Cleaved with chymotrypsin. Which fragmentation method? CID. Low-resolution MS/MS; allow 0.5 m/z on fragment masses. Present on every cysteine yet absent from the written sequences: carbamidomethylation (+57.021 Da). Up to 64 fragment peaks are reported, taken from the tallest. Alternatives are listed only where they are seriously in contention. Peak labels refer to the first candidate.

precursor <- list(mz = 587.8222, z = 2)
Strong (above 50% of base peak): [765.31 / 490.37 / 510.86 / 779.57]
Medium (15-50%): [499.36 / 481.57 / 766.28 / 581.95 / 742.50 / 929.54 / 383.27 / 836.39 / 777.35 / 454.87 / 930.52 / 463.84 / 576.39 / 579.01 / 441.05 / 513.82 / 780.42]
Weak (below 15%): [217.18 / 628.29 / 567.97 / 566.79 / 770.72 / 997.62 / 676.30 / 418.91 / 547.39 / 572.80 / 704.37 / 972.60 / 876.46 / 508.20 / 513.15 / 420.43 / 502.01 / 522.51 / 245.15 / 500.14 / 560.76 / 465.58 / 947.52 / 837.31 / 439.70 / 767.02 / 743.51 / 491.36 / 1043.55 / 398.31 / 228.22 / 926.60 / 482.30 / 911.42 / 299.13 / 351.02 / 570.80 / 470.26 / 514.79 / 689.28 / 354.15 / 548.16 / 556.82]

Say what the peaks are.
547.39 y5, 676.30 y6 +E, 777.35 y7 +T, 876.46 y8 +V, 947.52 y9 +A, 228.22 b2 +LN, 299.13 b3 +A, 398.31 b4 +V, 499.36 b5 +T, 628.29 b6 +E, 972.60 b9 +SEK, 929.54 y9-H2O, 482.30 b5-NH3, 522.51 b10 2+ or y10-H2O 2+, 579.01 p-H2O 2+

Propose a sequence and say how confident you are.
1. LNAVTESEKAL: near certain, 99%

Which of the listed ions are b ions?
b2, b3, b4, b5, b6 and b9.